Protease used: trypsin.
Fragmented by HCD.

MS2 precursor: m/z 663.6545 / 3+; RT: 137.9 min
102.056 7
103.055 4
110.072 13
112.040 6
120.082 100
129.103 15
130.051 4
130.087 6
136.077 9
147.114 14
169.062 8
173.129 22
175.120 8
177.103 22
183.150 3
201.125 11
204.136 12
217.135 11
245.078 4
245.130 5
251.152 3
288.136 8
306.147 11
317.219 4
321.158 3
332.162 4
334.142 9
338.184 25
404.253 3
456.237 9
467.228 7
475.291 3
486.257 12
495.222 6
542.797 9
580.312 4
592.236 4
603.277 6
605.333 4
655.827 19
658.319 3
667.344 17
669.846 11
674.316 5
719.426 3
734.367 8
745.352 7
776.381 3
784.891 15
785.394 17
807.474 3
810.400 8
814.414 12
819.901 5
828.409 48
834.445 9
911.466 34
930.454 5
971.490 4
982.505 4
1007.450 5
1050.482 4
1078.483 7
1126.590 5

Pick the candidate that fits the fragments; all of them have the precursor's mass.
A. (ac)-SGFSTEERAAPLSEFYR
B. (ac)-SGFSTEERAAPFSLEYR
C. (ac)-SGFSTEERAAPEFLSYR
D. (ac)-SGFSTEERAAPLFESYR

It's B: (ac)-SGFSTEERAAPFSLEYR. b and y ions matched in the spectrum: 16 for A, 18 for B, 16 for C and 16 for D.

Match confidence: 0.99
Ion assignments:
| m/z | ion |
|---|---|
| 175.120 | y1 |
| 338.184 | y2 |
| 467.228 | y3 |
| 580.312 | y4 |
| 667.344 | y5 |
| 814.414 | y6 |
| 911.466 | y7 |
| 456.237 | y7 2+ |
| 982.505 | y8 |
| 669.846 | y11 2+ |
| 734.367 | y12 2+ |
| 784.891 | y13 2+ |
| 828.409 | y14 2+ |
| 930.454 | y16 2+ |
| 130.051 | b1 |
| 334.142 | b3 |
| 1007.450 | b9 |
| 1078.483 | b10 |
| 321.158 | y2-NH3 |
| 776.381 | y13-NH3 2+ |
| 819.901 | y14-NH3 2+ |
| 169.062 | b2-H2O |
| 495.222 | b9-H2O 2+ |
| 102.056 | a1 |
| 306.147 | a3 |
| 173.129 | internal-SL-CO |
| 201.125 | internal-SL |
| 217.135 | internal-PF-CO |
| 245.130 | internal-PF |
| 332.162 | internal-PFS |
| 120.082 | imm. F |
| 136.077 | imm. Y |
| 785.394 | y13 2+ 13C |